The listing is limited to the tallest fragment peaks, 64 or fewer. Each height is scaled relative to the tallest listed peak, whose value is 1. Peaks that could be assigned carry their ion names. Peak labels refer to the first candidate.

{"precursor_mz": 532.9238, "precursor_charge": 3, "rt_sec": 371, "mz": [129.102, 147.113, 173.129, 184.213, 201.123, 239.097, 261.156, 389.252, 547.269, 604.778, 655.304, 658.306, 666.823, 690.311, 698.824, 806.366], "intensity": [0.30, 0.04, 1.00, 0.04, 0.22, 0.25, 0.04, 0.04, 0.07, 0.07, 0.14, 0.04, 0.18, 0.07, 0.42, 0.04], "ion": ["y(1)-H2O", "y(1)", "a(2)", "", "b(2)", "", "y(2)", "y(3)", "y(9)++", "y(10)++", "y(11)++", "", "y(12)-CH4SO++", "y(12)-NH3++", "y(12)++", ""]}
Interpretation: SLSTDGKEM[Oxidation]QDKNK, probability 99%
Molecular formula: C63H109N19O27S | Cleavages seen: 7 of 13 | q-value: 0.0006 | Protein: Vacuolar protein sorting-associated protein 35 (100120819, A0A7M7G6D6) | Protein's organism: Nasonia vitripennis | Measured neutral mass: 1595.750 Da | Order taken from the database: S1-L2, G6-D11

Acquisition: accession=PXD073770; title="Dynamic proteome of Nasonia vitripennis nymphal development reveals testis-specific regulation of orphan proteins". Sample organism: Nasonia vitripennis. Protease for the digest: trypsin. The experiment used Q Exactive HF as its mass spectrometer.